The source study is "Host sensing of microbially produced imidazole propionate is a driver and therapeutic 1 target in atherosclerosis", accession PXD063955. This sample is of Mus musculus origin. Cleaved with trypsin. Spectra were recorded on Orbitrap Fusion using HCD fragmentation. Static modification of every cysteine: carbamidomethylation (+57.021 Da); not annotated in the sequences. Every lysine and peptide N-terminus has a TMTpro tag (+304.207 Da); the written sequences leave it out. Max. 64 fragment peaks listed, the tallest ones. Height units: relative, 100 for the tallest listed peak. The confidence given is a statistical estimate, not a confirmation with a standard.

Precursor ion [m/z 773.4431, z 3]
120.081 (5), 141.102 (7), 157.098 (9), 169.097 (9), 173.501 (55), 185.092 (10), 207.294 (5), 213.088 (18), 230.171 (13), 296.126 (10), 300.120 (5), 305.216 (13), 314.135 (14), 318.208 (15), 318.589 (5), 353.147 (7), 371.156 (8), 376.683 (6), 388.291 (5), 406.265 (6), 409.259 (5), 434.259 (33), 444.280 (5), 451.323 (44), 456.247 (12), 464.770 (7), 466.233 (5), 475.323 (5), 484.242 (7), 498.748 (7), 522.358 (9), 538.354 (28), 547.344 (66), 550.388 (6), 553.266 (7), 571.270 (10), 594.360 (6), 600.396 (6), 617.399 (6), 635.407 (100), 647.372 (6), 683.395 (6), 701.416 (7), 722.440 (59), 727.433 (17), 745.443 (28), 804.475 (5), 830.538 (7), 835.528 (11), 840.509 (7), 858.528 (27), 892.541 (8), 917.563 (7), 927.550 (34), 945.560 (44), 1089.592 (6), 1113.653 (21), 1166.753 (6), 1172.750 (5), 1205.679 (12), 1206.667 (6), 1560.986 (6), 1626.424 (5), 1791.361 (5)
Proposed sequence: ELPTLSPAPDTGLSPSK
Match confidence: 99%
PTMs: only the fixed ones
Molecular formula: C91[13C]14H174N20[15N]4O33
Calculated mass: 2317.3026 Da
Error: +2.1 ppm
Bonds covered: 12 of 16
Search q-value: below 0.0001
Observed mass: 2317.307 Da
Fragment annotation: 451.323 y1, 538.354 y2, 635.407 y3, 318.208 y3++, 722.440 y4, 835.528 y5, 892.541 y6, 1205.679 y9, 434.259 b1, 547.344 b2, 745.443 b4, 858.528 b5, 945.560 b6, 1113.653 b8, 617.399 y3-H2O, 409.259 y5-H2O++, 727.433 b4-H2O, 927.550 b6-H2O, 406.265 a1, 830.538 a5, 917.563 a6, 141.102 internal PA-CO, 157.098 internal SP-CO, 169.097 internal PA, 185.092 internal SP, 213.088 internal PD, 296.126 internal PDT-H2O, 314.135 internal PDT, 371.156 internal PDTG, 484.242 internal PDTGL, 305.216 intact tag